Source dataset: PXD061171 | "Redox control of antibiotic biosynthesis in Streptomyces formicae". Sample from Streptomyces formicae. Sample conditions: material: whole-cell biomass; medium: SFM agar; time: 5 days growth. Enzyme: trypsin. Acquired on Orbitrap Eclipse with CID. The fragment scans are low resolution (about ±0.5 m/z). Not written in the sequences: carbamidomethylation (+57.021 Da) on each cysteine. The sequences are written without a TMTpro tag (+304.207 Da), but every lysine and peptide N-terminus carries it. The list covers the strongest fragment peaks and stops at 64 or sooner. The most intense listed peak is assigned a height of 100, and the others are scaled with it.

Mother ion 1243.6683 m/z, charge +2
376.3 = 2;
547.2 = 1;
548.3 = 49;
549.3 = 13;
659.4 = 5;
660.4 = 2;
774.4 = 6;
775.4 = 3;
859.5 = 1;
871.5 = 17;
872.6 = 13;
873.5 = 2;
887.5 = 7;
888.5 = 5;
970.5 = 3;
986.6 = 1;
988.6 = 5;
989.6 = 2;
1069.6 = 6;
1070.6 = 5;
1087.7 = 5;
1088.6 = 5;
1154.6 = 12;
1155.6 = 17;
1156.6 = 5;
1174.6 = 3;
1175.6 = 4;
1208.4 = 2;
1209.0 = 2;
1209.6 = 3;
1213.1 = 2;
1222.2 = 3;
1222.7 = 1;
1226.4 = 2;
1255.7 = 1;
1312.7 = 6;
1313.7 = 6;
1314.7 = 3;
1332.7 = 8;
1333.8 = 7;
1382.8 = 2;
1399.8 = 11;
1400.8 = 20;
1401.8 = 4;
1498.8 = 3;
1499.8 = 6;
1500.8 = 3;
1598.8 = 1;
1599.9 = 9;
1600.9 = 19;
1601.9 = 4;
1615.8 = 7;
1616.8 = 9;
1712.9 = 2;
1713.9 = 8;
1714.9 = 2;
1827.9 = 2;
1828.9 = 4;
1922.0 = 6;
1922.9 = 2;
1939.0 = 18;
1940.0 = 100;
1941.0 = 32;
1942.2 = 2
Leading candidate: AGDPEITVSGTPADLVGWLAGR (0.99)
Modifications: only the fixed ones
Molecular formula: C104[13C]7H177N27[15N]2O35
Precursor error: +3.3 ppm
Protein: Maleylpyruvate isomerase, mycothiol-dependent (KY5_1889, A0A291Q5Z9)
Protein positions: 220-241
Taxon: Streptomyces formicae
Measured neutral mass: 2485.322 Da
Order not shown by the fragments: G2-D3, P4-E5, G10-T11, P12-A13, L15-V16, G17-R22
Fragment annotation:
b1 376.3
b3 548.3
b3 M+1 549.3
y6 659.4
y6 M+1 660.4
b5 774.4
b5 M+1 775.4
y8 871.5
b6 887.5
b6 M+1 888.5
b7-H2O 970.5
y9 986.6
b7 988.6
b7 M+1 989.6
b8-H2O 1069.6
b8-H2O M+1 1070.6
b8 1087.7
y11 1154.6
b9 1174.6
y13 1312.7
y13 M+1 1313.7
b11 1332.7
b11 M+1 1333.8
y14 1399.8
y15 1498.8
b13 1500.8
y16 1599.9
b14 1615.8
y17 1712.9
b16 1827.9
y19-NH3 1922.0
y19-NH3 M+1 1922.9
y19 1939.0